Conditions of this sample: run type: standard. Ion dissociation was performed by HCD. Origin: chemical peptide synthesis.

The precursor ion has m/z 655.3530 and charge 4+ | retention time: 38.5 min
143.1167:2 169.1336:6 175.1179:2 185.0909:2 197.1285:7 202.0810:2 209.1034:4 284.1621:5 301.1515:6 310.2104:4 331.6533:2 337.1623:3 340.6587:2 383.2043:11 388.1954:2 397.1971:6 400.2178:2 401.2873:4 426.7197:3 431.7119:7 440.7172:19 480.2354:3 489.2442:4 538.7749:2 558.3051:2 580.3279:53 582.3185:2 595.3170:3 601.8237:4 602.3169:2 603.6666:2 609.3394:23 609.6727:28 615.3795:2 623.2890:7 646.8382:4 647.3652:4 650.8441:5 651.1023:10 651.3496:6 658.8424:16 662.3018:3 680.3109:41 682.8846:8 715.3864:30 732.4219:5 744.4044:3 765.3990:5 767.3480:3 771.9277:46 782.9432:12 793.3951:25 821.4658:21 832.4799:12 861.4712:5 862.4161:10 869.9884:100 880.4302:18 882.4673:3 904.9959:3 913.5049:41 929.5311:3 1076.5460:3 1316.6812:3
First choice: AHQGTGAGISPVILNSGEGKEVDILR - 0.99
Elemental formula: C112H188N34O38
Precursor error: +0.2 ppm
Share of listed intensity explained: 87%
Backbone bonds with an ion: 15 of 25
Peak annotations: 175.12 (y1), 401.29 (y3), 615.38 (y5), 558.31 (y10++), 601.82 (y11++), 1316.68 (y12), 658.84 (y12++), 715.39 (y13++), 771.93 (y14++), 821.47 (y15++), 869.99 (y16++), 580.33 (y16+++), 913.50 (y17++), 609.34 (y17+++), 209.10 (b2), 337.16 (b3), 623.29 (b7), 680.31 (b8), 340.66 (b8++), 793.40 (b9), 397.20 (b9++), 880.43 (b10), 440.72 (b10++), 489.24 (b11++), 1076.55 (b12), 538.77 (b12++), 595.32 (b13++), 861.47 (y16-NH3++), 905.00 (y17-NH3++), 662.30 (b8-H2O), 331.65 (b8-H2O++), 388.20 (b9-H2O++), 862.42 (b10-H2O), 431.71 (b10-H2O++), 480.24 (b11-H2O++), 765.40 (a9), 650.84 (prec-H2O++++), 651.10 (prec-NH3++++), 169.13 (PV-CO internal), 185.09 (SP internal), 197.13 (PV internal), 202.08 (NS internal), 284.16 (SPV internal), 310.21 (PVI internal), 609.67 (y17+++ isotope), 651.35 (prec-NH3++++ isotope)